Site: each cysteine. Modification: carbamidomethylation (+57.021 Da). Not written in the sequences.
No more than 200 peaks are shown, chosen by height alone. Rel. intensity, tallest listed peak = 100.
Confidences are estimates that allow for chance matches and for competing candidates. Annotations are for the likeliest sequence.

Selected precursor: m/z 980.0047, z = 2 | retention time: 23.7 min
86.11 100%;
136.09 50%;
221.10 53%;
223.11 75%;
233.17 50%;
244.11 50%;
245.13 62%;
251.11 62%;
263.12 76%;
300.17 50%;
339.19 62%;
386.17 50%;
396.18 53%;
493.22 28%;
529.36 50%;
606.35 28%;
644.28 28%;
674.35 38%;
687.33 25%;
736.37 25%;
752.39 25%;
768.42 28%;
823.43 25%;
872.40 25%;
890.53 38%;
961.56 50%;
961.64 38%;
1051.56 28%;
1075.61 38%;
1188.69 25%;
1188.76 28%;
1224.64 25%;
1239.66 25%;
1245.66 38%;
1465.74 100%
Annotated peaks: {"890.53": "y7", "961.56": "y8 +A", "1075.61": "y9 +N", "1188.69": "y10 +L"}
Peptide candidates: {"GSVSYGYGLNATFLQLLR": 0.90}
Modifications: none | Precursor mass error: -16.0 ppm | Explained intensity: 10% | Cleavages seen: 4 of 17 | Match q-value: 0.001 | Observed mass: 1957.995 Da | Stretches of unproven order: G1-G8, T12-R18

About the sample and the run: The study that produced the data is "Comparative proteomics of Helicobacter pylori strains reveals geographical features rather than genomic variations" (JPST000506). Recorded for this sample: organism: Helicobacter pylori. enzyme=trypsin.